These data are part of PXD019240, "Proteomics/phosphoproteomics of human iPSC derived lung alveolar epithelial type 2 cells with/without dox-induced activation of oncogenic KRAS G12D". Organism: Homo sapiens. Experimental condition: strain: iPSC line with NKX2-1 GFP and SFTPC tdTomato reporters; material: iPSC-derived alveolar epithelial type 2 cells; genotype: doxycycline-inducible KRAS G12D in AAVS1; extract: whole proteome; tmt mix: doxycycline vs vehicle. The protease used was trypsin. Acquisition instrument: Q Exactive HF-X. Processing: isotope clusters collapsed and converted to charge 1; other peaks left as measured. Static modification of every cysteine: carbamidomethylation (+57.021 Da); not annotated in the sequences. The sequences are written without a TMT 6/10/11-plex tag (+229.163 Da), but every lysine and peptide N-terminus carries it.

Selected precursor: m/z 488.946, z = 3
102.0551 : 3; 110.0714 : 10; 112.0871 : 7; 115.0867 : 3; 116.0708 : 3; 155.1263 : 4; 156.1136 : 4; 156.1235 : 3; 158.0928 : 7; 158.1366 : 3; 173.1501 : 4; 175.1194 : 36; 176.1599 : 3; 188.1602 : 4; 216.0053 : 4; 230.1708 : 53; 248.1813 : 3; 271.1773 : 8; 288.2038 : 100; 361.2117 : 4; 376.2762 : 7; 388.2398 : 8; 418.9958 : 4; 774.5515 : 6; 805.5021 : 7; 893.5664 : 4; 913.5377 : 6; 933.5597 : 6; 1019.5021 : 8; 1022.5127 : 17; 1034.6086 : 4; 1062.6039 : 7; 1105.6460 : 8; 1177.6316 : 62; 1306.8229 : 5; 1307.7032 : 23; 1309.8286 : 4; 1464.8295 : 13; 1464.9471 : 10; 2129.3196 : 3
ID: MSKQEDIR
Probability: 99%
Share of listed intensity explained: 66% | Bond coverage: 6 of 7 | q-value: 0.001 | Protein: Conserved oligomeric Golgi complex subunit 2 (COG2, Q14746) | Protein positions: 117-124 | Neutral mass: 1463.816 Da | Stretches of unproven order: S2-K3
Peak labels: y2 288.2038, b6 1177.6316, whole tag 230.1708, y1 175.1194, p 1464.8295, y2-NH3 271.1773, b5 1062.6039, imm(R-NH3) 112.0871, b3 805.5021, y1-NH3 158.0928, b4 933.5597, a5 1034.6086, b1 361.2117, imm(E) 102.0551